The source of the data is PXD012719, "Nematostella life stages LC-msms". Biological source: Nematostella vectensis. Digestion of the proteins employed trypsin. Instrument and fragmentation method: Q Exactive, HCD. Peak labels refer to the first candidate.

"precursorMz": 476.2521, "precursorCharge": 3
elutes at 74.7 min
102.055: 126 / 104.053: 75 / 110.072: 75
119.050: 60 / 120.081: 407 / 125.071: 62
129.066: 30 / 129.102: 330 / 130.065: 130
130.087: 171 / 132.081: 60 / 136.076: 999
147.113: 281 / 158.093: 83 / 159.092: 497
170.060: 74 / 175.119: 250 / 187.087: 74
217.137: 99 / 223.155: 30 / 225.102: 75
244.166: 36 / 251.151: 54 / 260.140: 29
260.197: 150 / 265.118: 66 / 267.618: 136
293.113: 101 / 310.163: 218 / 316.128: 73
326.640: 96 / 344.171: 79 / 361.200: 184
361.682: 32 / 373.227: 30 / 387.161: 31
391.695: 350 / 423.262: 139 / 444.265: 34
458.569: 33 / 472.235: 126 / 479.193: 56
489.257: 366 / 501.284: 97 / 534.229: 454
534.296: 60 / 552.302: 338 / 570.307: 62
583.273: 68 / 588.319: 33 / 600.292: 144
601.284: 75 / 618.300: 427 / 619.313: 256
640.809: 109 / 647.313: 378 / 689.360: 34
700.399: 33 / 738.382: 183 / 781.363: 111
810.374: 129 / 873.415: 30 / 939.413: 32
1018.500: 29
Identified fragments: 147.11 -> y1, 260.20 -> y2, 423.26 -> y3, 552.30 -> y4, 738.38 -> y5, 260.14 -> b2, 373.23 -> b3, 444.27 -> b4, 501.28 -> b5, 588.32 -> b6, 689.36 -> b7, 129.10 -> y1-H2O, 130.09 -> y1-NH3, 534.30 -> y4-H2O, 570.31 -> b6-H2O, 479.19 -> internal-WEY, 102.06 -> imm. E, 104.05 -> imm. M, 136.08 -> imm. Y, 159.09 -> imm. W
Proposed peptides:
1) KMLAGSTWEYLK [0.99]
Modifications: none; Chemical formula: C66H103N15O18S; Calculated monoisotopic mass: 1425.7326 Da; Error: +1.3 ppm; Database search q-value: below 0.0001; Measured neutral mass: 1425.734 Da; Order not shown by the fragments: K1-M2
Likely co-fragmented peptide: FDRDIYEQWR, charge 3, m/z 476.56; its peaks: 175.12 -> y1, 361.20 -> y2, 489.26 -> y3, 534.23 -> b4, 618.30 -> y4, 647.31 -> b5, 781.36 -> y5, 810.37 -> b6